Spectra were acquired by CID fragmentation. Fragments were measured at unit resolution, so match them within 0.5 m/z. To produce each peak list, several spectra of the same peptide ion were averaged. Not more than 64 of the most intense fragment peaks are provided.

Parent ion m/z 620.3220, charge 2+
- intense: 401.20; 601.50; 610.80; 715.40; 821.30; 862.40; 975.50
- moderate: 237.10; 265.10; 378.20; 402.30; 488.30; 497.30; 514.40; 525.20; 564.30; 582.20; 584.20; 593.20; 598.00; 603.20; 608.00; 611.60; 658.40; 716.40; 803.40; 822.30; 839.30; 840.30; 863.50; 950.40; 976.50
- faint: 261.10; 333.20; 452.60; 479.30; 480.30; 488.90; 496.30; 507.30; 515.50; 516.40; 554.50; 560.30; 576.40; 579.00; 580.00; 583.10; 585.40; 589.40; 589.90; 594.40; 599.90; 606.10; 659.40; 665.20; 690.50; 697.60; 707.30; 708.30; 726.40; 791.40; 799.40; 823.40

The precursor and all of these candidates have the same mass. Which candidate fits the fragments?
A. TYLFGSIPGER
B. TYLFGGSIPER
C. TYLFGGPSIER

B

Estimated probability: 99%
Peak labels:
237.10: a2+
265.10: b2+
378.20: b3+
401.20: y3+
402.30: y3+ 13C
488.30: y9++
496.30: y4-H2O+
497.30: a4+ or y4-NH3+
507.30: b4-H2O+
514.40: y4+
515.50: y4+ 13C
525.20: b4+
564.30: b5-H2O+
582.20: b5+
583.10: b5+ 13C
584.20: y5-NH3+
601.50: y5+
658.40: y6+
659.40: y6+ 13C
708.30: b7-H2O+
715.40: y7+
716.40: y7+ 13C
726.40: b7+
839.30: b8+
840.30: b8+ 13C
862.40: y8+
863.50: y8+ 13C
975.50: y9+
976.50: y9+ 13C